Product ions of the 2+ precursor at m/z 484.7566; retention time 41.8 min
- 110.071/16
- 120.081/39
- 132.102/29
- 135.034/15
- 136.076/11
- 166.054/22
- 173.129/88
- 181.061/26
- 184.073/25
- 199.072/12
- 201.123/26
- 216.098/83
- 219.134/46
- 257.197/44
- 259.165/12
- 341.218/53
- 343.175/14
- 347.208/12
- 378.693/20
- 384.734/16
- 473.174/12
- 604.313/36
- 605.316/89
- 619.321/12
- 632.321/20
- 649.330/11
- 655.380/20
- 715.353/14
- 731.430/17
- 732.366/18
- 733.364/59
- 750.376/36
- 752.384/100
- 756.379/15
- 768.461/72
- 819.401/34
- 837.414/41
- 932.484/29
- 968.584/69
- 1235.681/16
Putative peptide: KAFSQSTSL - low, 60%; alternatively GKAFSASTSL - very low, 35%
Another sequence also explains some of the peaks.
Precursor neutral mass: 967.499 Da
Fragment ions, taking the likeliest candidate:
imm(F)	120.081
y1	132.102
y2-H2O	201.123
y2	219.134
b3	347.208
b6	649.330
b7-H2O	732.366
b7	750.376
b8-H2O	819.401
b8	837.414

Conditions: This one is from Homo sapiens. Sample preparation did not include digestion with a protease. Instrument used: Orbitrap Ascend.